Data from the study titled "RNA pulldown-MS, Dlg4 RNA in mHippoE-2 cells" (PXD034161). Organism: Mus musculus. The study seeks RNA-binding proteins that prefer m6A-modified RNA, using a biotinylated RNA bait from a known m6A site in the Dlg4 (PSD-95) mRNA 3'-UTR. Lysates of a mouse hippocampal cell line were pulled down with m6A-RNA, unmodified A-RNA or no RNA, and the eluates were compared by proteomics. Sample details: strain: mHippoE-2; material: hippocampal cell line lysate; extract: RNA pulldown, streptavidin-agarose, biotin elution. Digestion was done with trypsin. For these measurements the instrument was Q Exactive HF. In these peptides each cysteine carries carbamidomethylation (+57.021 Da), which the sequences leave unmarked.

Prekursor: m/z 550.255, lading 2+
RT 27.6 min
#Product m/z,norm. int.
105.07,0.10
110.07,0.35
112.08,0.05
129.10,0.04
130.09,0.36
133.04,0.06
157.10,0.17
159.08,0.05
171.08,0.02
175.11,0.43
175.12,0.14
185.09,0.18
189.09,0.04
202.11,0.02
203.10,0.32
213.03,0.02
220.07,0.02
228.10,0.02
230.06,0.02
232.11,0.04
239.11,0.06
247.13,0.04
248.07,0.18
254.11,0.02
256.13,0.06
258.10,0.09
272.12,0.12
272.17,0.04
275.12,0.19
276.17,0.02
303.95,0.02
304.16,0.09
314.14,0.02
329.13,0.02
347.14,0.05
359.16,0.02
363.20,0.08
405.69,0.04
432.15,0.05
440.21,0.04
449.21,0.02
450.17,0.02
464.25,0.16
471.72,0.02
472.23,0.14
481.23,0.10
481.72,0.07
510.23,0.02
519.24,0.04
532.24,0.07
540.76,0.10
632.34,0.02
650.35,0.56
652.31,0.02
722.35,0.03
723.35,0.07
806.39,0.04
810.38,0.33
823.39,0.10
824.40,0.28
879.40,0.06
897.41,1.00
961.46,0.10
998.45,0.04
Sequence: TTSCVSTSTR
Reliability: 0.99
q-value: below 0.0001
Source protein: Centrosomal protein of 57 kDa (Cep57, Q8CEE0)
Protein positions: 249-258
Taxon: Mus musculus
Observed mass: 1098.495 Da
Stretches of unproven order: V5-S6
Identified fragments: 133.04 = imm. C(cam) | 171.08 = internal TS-H2O | 175.11 = a2 | 175.12 = y1 | 185.09 = b2-H2O | 189.09 = internal TS | 203.10 = b2 | 220.07 = internal SC-CO | 230.06 = internal SC-H2O | 248.07 = internal SC | 272.12 = b3-H2O | 276.17 = y2 | 329.13 = internal SCV-H2O | 347.14 = internal SCV | 363.20 = y3 | 405.69 = y7++ | 432.15 = b4-H2O | 440.21 = y8-H2O++ | 449.21 = y8++ | 450.17 = b4 | 464.25 = y4 | 632.34 = y6-H2O | 650.35 = y6 | 810.38 = y7 | 879.40 = y8-H2O | 897.41 = y8 | 998.45 = y9